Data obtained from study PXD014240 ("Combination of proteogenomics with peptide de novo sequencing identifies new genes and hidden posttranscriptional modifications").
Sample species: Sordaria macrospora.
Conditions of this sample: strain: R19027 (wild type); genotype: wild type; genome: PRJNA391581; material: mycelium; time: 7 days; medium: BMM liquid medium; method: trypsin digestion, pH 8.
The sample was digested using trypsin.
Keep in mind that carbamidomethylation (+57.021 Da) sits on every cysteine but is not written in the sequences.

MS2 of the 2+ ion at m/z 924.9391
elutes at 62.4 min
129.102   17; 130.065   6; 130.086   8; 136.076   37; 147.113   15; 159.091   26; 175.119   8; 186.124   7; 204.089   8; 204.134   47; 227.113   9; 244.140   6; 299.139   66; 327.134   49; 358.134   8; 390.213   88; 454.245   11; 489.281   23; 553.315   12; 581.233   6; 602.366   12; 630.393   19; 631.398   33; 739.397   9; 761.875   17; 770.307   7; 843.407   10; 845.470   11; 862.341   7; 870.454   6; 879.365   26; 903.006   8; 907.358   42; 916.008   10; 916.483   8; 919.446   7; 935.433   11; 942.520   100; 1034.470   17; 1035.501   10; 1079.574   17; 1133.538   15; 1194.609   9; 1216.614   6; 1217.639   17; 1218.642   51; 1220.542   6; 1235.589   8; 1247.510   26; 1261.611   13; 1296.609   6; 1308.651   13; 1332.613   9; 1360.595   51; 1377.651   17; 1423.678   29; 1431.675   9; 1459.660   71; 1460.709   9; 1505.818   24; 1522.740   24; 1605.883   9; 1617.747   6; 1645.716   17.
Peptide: YYVDNDHPGWLVWGK (99%)
Mods: none | Chemical formula: C89H117N21O23 | Monoisotopic mass: 1847.8631 Da | Explained intensity: 68% | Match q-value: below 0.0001 | Protein match: Uncharacterized protein (SMACR_03336, A0A8S8ZG01) | Residues: 1365-1379 | Species: Sordaria macrospora | Stretches of unproven order: G9-W10
Annotated peaks:
y(1)-18	129.10
y(1)-17	130.09
imm(Y)	136.08
y(1)	147.11
imm(W)	159.09
y(2)-18	186.12
y(2)	204.13
a(2)	299.14
b(2)	327.13
y(3)	390.21
internal-PGWL	454.25
y(4)	489.28
internal-PGWLV	553.32
y(5)	602.37
internal-PGWLVW	739.40
y(13)(2+)	761.88
y(14)(2+)	843.41
y(7)	845.47
a(7)	879.37
b(7)	907.36
y(8)	942.52
y(9)	1079.57
y(10)	1194.61
b(10)	1247.51
y(11)	1308.65
b(11)	1360.60
y(12)	1423.68
a(12)	1431.68
b(12)	1459.66
y(13)	1522.74